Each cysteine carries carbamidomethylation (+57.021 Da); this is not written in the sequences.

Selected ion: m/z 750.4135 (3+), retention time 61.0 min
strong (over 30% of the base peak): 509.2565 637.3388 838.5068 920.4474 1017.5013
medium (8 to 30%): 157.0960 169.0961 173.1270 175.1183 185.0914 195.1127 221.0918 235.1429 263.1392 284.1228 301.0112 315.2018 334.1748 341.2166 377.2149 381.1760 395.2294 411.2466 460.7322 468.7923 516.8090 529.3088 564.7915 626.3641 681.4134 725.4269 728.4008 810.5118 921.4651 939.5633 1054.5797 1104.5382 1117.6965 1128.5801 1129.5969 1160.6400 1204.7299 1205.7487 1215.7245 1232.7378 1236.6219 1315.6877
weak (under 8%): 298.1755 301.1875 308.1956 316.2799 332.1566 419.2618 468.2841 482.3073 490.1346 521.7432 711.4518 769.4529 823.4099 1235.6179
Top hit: LNRIEVLPPISPPADPEHVR
Estimated probability: 99%
Matched intensity: 61%
Cleavages seen: 12 of 19
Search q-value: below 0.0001
From protein: GTP cyclohydrolase 1 (folE, A0A0K2GHX1)
Stretches of unproven order: L1-E5, A14-D15, P16-E17, H18-V19
Fragment assignments: y1 (175.1183), y3 (411.2466), y5 (637.3388), y7 (823.4099), y8 (920.4474), y8++ (460.7322), y9 (1017.5013), y9++ (509.2565), y10 (1104.5382), b5 (626.3641), b6 (725.4269), b7 (838.5068), b8++ (468.2841), b9++ (516.8090), b11 (1232.7378), b11-NH3 (1215.7245), a7 (810.5118), a11 (1204.7299), int(SP-CO) (157.0960), int(PA) (169.0961), int(SP) (185.0914), int(PP) (195.1127), int(PAD) (284.1228), int(PIS) (298.1755), int(LPP) (308.1956), int(PPAD) (381.1760), int(PPIS) (395.2294)

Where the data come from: Sample source (organism): Nitrospira moscoviensis. Conditions of this sample: run type: fraction series; strain: M-1; genome: NZ_CP011801.1; material: cells; medium: NOB mineral salts medium with nitrite; setting: membrane bioreactor, steady state; extract: soluble protein fraction, high pH reversed-phase fractionated; fraction: high pH fraction 6. Digestion was done with trypsin. MS instrument: Q Exactive.